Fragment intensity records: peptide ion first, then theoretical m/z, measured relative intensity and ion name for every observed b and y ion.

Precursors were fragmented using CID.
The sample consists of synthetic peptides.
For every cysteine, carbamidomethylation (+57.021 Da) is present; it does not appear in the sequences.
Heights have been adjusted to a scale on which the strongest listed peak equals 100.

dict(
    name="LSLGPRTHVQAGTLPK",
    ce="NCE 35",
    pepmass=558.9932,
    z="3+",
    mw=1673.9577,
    peak_list=[(179.128, 2, "y3++"), (201.123, 7, "b2+"), (244.166, 15, "y2+"), (258.163, 5, "y5++"), (314.207, 3, "b3+"), (357.250, 6, "y3+"), (363.219, 1, "b7++"), (371.229, 5, "b4+"), (407.245, 12, "y8++"), (431.748, 38, "b8++"), (458.297, 8, "y4+"), (468.282, 4, "b5+"), (481.283, 37, "b9++"), (515.319, 21, "y5+"), (545.312, 31, "b10++"), (580.830, 10, "b11++"), (586.356, 33, "y6+"), (604.349, 4, "y11++"), (609.341, 9, "b12++"), (624.383, 3, "b6+"), (652.875, 32, "y12++"), (659.865, 30, "b13++"), (681.386, 77, "y13++"), (714.414, 32, "y7+"), (716.407, 47, "b14++"), (725.430, 8, "b7+"), (737.928, 100, "y14++"), (764.933, 8, "b15++"), (781.444, 65, "y15++"), (813.483, 9, "y8+"), (862.489, 31, "b8+"), (950.542, 1, "y9+"), (961.558, 5, "b9+"), (1051.589, 1, "y10+"), (1160.653, 1, "b11+"), (1207.691, 1, "y11+"), (1318.723, 1, "b13+")]
)

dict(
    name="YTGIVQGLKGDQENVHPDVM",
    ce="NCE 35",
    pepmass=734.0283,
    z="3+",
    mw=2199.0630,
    peak_list=[(249.127, 1, "y2+"), (265.118, 5, "b2+"), (322.140, 3, "b3+"), (349.171, 1, "y6++"), (364.154, 1, "y3+"), (406.192, 1, "y7++"), (435.224, 5, "b4+"), (461.206, 9, "y4+"), (509.290, 1, "b10++"), (534.292, 5, "b5+"), (566.803, 3, "b11++"), (592.256, 2, "y10++"), (598.265, 6, "y5+"), (620.767, 3, "y11++"), (630.833, 2, "b12++"), (662.351, 6, "b6+"), (684.814, 16, "y12++"), (695.354, 5, "b13++"), (697.334, 5, "y6+"), (719.372, 4, "b7+"), (741.356, 1, "y13++"), (752.376, 2, "b14++"), (769.867, 28, "y14++"), (801.910, 4, "b15++"), (811.377, 9, "y7+"), (832.456, 4, "b8+"), (833.896, 26, "y15++"), (870.439, 12, "b16++"), (883.431, 81, "y16++"), (939.973, 4, "y17++"), (940.419, 10, "y8+"), (960.551, 6, "b9+"), (968.483, 100, "y18++"), (976.479, 7, "b18++"), (1017.573, 5, "b10+"), (1019.007, 13, "y19++"), (1026.013, 20, "b19++"), (1068.478, 2, "y9+"), (1132.600, 1, "b11+"), (1183.505, 1, "y10+"), (1240.526, 3, "y11+"), (1260.658, 1, "b12+"), (1602.812, 1, "b15+")]
)

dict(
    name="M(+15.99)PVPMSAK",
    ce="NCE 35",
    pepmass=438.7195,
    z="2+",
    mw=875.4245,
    peak_list=[(147.113, 2, "y1+"), (218.150, 2, "y2+"), (245.095, 22, "b2+"), (267.141, 2, "y5++"), (305.182, 3, "y3+"), (316.675, 5, "y6++"), (344.164, 45, "b3+"), (365.202, 5, "y7++"), (436.222, 1, "y4+"), (533.275, 100, "y5+"), (572.257, 2, "b5+"), (632.344, 31, "y6+"), (659.289, 1, "b6+"), (729.396, 24, "y7+"), (730.326, 9, "b7+")]
)

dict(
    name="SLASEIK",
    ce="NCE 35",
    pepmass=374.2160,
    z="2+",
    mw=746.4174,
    peak_list=[(147.113, 1, "y1+"), (201.123, 35, "b2+"), (260.197, 4, "y2+"), (272.160, 4, "b3+"), (274.158, 1, "y5++"), (330.700, 1, "y6++"), (359.193, 1, "b4+"), (389.239, 1, "y3+"), (476.271, 9, "y4+"), (488.235, 1, "b5+"), (547.309, 100, "y5+"), (601.319, 1, "b6+"), (660.393, 1, "y6+")]
)

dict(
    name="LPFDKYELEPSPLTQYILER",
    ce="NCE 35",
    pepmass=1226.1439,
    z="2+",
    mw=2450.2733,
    peak_list=[(358.213, 1, "b3+"), (417.246, 1, "y3+"), (473.239, 2, "b4+"), (530.330, 1, "y4+"), (601.334, 4, "b5+"), (610.338, 1, "y10++"), (616.814, 1, "b10++"), (658.864, 1, "y11++"), (660.330, 1, "b11++"), (693.393, 2, "y5+"), (723.385, 1, "y12++"), (764.398, 3, "b6+"), (765.398, 1, "b13++"), (821.452, 1, "y6+"), (844.449, 1, "y14++"), (893.440, 9, "b7+"), (922.499, 3, "y7+"), (925.980, 1, "y15++"), (961.483, 1, "b16++"), (990.028, 6, "y16++"), (1006.524, 13, "b8+"), (1035.583, 1, "y8+"), (1074.567, 1, "b18++"), (1132.636, 9, "y9+"), (1135.567, 46, "b9+"), (1139.088, 1, "b19++"), (1219.668, 1, "y10+"), (1232.620, 1, "b10+"), (1316.721, 100, "y11+"), (1319.652, 4, "b11+"), (1416.705, 1, "b12+"), (1445.763, 24, "y12+"), (1529.789, 2, "b13+"), (1558.848, 14, "y13+"), (1630.836, 1, "b14+"), (1687.890, 11, "y14+"), (1758.895, 1, "b15+"), (1850.953, 8, "y15+"), (1921.958, 1, "b16+"), (1979.048, 1, "y16+")]
)

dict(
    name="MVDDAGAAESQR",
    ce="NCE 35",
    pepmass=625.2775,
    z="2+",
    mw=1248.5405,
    peak_list=[(175.119, 1, "y1+"), (231.116, 12, "b2+"), (303.178, 6, "y2+"), (331.167, 1, "y6++"), (346.143, 9, "b3+"), (390.210, 41, "y3+"), (395.196, 1, "y8++"), (461.170, 16, "b4+"), (510.223, 6, "y10++"), (519.252, 46, "y4+"), (532.207, 32, "b5+"), (559.757, 5, "y11++"), (589.229, 15, "b6+"), (590.289, 74, "y5+"), (660.266, 29, "b7+"), (661.326, 31, "y6+"), (718.348, 100, "y7+"), (731.303, 25, "b8+"), (789.385, 31, "y8+"), (860.345, 22, "b9+"), (904.412, 20, "y9+"), (947.378, 5, "b10+"), (1019.439, 76, "y10+"), (1075.436, 6, "b11+"), (1118.507, 3, "y11+")]
)

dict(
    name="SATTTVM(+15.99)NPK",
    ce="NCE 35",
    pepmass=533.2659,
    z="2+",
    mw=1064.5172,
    peak_list=[(159.076, 2, "b2+"), (244.166, 5, "y2+"), (260.124, 13, "b3+"), (353.184, 1, "y6++"), (358.208, 18, "y3+"), (361.172, 5, "b4+"), (403.707, 2, "y7++"), (454.231, 100, "y8++"), (462.219, 19, "b5+"), (489.750, 3, "y9++"), (505.244, 52, "y4+"), (561.288, 11, "b6+"), (604.312, 73, "y5+"), (705.360, 48, "y6+"), (708.323, 8, "b7+"), (806.408, 40, "y7+"), (822.366, 5, "b8+"), (907.455, 14, "y8+"), (919.419, 1, "b9+"), (978.492, 1, "y9+")]
)

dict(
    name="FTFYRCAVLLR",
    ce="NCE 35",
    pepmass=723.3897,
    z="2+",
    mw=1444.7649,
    peak_list=[(249.123, 6, "b2+"), (286.200, 1, "y5++"), (288.203, 11, "y2+"), (358.182, 1, "b5++"), (366.215, 2, "y6++"), (396.192, 3, "b3+"), (401.287, 21, "y3+"), (438.197, 1, "b6++"), (444.266, 6, "y7++"), (473.716, 1, "b7++"), (500.355, 17, "y4+"), (523.250, 11, "b8++"), (525.797, 6, "y8++"), (559.255, 5, "b4+"), (571.393, 25, "y5+"), (579.792, 3, "b9++"), (599.332, 17, "y9++"), (636.334, 2, "b10++"), (649.856, 6, "y10++"), (715.356, 100, "b5+"), (731.423, 54, "y6+"), (875.387, 6, "b6+"), (887.524, 1, "y7+"), (946.424, 12, "b7+"), (1045.492, 54, "b8+"), (1050.588, 1, "y8+"), (1158.576, 53, "b9+"), (1197.656, 1, "y9+"), (1271.661, 85, "b10+"), (1298.704, 1, "y10+")]
)

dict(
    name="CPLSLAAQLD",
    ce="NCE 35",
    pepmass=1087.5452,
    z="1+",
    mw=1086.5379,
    peak_list=[(371.175, 10, "b3+"), (375.187, 1, "y3+"), (446.225, 1, "y4+"), (458.207, 4, "b4+"), (517.262, 2, "y5+"), (571.291, 13, "b5+"), (630.346, 3, "y6+"), (642.328, 28, "b6+"), (713.365, 36, "b7+"), (717.378, 3, "y7+"), (830.462, 2, "y8+"), (841.424, 76, "b8+"), (927.515, 2, "y9+"), (954.508, 100, "b9+")]
)

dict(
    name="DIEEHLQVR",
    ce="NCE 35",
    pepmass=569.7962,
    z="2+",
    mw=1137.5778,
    peak_list=[(175.119, 8, "y1+"), (229.118, 20, "b2+"), (258.169, 1, "y4++"), (274.187, 17, "y2+"), (326.698, 24, "y5++"), (358.161, 15, "b3+"), (369.177, 1, "b6++"), (391.219, 15, "y6++"), (402.246, 66, "y3+"), (433.206, 1, "b7++"), (455.741, 75, "y7++"), (482.740, 1, "b8++"), (487.203, 8, "b4+"), (512.283, 100, "y8++"), (515.330, 74, "y4+"), (624.262, 36, "b5+"), (652.389, 97, "y5+"), (737.346, 36, "b6+"), (781.432, 75, "y6+"), (865.405, 20, "b7+"), (910.474, 66, "y7+"), (964.473, 24, "b8+")]
)